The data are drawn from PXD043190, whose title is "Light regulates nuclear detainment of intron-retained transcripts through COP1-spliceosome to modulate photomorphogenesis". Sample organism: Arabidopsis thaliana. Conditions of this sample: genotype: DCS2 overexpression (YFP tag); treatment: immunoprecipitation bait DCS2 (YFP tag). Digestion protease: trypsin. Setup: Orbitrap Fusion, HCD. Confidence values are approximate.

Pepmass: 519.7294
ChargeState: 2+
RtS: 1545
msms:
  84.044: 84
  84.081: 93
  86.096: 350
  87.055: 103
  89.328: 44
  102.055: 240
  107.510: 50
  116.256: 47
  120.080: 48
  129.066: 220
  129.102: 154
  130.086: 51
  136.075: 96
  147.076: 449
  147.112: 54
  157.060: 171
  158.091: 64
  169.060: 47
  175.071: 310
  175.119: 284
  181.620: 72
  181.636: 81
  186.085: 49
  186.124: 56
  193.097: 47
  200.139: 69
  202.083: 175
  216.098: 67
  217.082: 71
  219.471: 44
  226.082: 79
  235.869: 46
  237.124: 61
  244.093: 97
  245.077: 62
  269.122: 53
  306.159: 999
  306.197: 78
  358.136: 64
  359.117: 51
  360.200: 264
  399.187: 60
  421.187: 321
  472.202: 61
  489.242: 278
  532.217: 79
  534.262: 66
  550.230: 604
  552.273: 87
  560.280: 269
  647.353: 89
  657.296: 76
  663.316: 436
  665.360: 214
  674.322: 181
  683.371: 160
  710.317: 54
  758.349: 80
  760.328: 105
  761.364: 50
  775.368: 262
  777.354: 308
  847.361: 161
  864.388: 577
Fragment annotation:
y2	306.16
y4	550.23
y7	864.39
a2	147.08
y5	663.32
imm L/I	86.10
y3	421.19
b2	175.07
y6	777.35
y1	175.12
imm E	102.06
internal SN	202.08
b2-H2O	157.06
y7-NH3	847.36
y6-NH3	760.33
imm N	87.06
b3-H2O	244.09
imm E-H2O	84.04
y4-H2O	532.22
internal ED-CO	217.08
b4-H2O	358.14
y1-NH3	158.09
internal ED	245.08
b5-NH3	472.20
b4-NH3	359.12
Match: SSSNLEDMR 99%
Mods: none; Precursor error: -0.5 ppm; Share of listed intensity explained: 62%; Measured neutral mass: 1037.444 Da; Residues the ladder does not order: none